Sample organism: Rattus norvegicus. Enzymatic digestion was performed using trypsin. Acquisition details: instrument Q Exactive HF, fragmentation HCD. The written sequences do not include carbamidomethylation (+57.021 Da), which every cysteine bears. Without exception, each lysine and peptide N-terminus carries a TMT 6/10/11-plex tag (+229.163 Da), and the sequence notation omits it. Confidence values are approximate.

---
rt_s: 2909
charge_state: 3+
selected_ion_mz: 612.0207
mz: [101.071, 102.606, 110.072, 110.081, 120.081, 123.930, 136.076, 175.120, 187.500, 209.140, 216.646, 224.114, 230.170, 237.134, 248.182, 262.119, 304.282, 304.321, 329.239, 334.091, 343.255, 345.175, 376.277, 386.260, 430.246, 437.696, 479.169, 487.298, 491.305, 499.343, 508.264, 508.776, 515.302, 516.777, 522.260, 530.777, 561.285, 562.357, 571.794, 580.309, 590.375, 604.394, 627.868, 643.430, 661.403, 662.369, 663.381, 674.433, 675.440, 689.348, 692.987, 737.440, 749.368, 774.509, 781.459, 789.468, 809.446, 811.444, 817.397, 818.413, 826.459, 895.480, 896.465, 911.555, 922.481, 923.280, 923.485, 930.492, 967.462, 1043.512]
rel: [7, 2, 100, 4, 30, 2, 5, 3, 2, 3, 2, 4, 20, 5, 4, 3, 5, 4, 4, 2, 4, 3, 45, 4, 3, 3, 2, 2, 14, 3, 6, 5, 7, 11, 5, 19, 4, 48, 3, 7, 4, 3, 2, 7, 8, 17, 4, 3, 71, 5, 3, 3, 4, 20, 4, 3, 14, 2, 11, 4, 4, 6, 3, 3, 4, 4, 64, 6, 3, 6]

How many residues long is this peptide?
The peptide has 11 residues.

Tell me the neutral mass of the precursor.
1833.040 Da, the result of (m/z minus 1.00728) times 3.

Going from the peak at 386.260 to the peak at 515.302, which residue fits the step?
They sit 129.042 apart, and that matches glutamate (E) (residue mass 129.043).

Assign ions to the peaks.
110.072 -> imm. H; 120.081 -> imm. F; 209.140 -> int HV-CO; 230.170 -> tag ion; 237.134 -> int HV; 262.119 -> int FN; 329.239 -> b1; 376.277 -> y1; 386.260 -> b2; 515.302 -> b3; 522.260 -> b7-NH3^2; 530.777 -> b7^2; 562.357 -> y2; 571.794 -> b8-NH3^2; 580.309 -> b8^2; 662.369 -> b4; 675.440 -> y3; 774.509 -> y4; 809.446 -> b5; 923.485 -> b6; 1043.512 -> b7-NH3

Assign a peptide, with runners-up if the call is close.
VGEFFNHVIWK
Confidence in the match: high
Other contenders: -

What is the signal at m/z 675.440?
The ion at m/z 675.440 is y3, corresponding to the last 3 residues (IWK), charge 1+.